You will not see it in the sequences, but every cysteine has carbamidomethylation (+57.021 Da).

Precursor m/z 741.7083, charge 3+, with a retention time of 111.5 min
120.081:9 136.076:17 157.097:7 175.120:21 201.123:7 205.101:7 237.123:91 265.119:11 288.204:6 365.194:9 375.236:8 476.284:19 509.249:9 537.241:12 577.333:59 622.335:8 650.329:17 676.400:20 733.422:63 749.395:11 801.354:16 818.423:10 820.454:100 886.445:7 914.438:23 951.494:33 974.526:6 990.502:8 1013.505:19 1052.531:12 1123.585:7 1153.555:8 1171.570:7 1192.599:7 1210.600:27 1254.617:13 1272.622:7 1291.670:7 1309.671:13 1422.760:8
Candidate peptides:
* TYGDLNHLVSATMSGVTTSLR: almost certain
PTMs: none
Chemical formula: C94H155N27O33S
Calculated mass: 2222.1001 Da
Precursor error: +1.3 ppm
Intensity explained: 87%
Order not fixed by the main ion series: T1-Y2, G3-H7
Matched peaks: 820.454 y8 | 237.123 a2 | 733.422 y7 | 577.333 y5 | 951.494 y9 | 1210.600 y12 | 914.438 b8 | 175.120 y1 | 676.400 y6 | 476.284 y4 | 1013.505 b9 | 136.076 immonium Y | 801.354 b7 | 1309.671 y13 | 1254.617 b12-H2O | 1052.531 y10 | 265.119 b2 | 365.194 internal-LNH | 1153.555 b11-H2O | 1422.760 y14 | 375.236 y3 | 1192.599 y12-H2O | 1291.670 y13-H2O | 1272.622 b12 | 157.097 internal-GV | 1123.585 y11 | 886.445 a8 | 1171.570 b11 | 201.123 internal-VT | 288.204 y2

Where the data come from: The material is from Homo sapiens. Sample details: strain: HCA2-hTert; material: primary fibroblasts; genotype: ATG5 knockout; treatment: heavy SILAC labeling (13C6 Arg, 13C6 Lys); time: 0 days of labeling; medium: SILAC MEM with 15% dialyzed FBS; setting: confluent quiescent culture. Fragmentation | HCD.